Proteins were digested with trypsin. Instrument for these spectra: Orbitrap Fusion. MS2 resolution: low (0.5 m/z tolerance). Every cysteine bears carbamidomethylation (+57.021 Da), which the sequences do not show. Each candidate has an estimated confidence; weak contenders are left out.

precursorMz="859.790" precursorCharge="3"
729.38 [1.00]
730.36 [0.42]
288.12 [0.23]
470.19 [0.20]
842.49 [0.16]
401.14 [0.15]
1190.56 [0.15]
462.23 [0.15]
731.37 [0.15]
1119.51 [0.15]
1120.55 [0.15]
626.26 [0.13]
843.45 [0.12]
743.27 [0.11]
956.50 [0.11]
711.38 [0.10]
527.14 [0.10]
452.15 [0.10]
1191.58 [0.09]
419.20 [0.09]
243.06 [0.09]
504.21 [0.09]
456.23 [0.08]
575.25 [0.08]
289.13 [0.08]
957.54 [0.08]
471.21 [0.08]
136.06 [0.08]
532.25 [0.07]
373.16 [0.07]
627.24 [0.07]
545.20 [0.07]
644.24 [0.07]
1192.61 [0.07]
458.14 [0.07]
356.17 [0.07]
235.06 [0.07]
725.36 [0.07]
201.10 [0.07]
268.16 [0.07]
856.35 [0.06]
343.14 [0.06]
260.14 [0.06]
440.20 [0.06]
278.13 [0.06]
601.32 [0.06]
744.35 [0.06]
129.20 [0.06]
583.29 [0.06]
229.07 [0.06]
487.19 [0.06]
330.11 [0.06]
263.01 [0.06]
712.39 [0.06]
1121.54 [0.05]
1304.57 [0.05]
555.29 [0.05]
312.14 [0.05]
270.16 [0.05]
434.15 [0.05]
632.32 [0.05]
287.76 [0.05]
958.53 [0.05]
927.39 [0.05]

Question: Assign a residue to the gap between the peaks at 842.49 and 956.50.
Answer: The two peaks differ by 114.01; this matches asparagine (N), residue mass 114.04.

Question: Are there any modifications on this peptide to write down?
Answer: No modification to report.

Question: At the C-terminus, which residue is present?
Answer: That is lysine (K).

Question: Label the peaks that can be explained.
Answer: y7 = 729.38, y7 M+1 = 730.36, b3 = 288.12, y8 = 842.49, b4-H2O = 401.14, y11 = 1190.56, y4 = 462.23, y10 = 1119.51, b7-NH3 or y14-NH3++ = 743.27, y9 = 956.50, y7-H2O = 711.38, y11 M+1 = 1191.58, b4 = 419.20, y2-NH3 = 243.06, a5 = 504.21, y5 = 575.25, y9 M+1 = 957.54, immonium Y = 136.06, b5 = 532.25, a6 = 601.32, b3-H2O = 270.16, y6 = 632.32

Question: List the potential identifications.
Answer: GVMMLPMTAGSVVLAYNLPGISDLK - 0.99

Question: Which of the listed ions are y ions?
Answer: y4, y5, y6, y7, y8, y9, y10 and y11.

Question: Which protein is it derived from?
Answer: Phosphate-binding protein (Tery_3534, Q10YQ2), residues 111 to 135.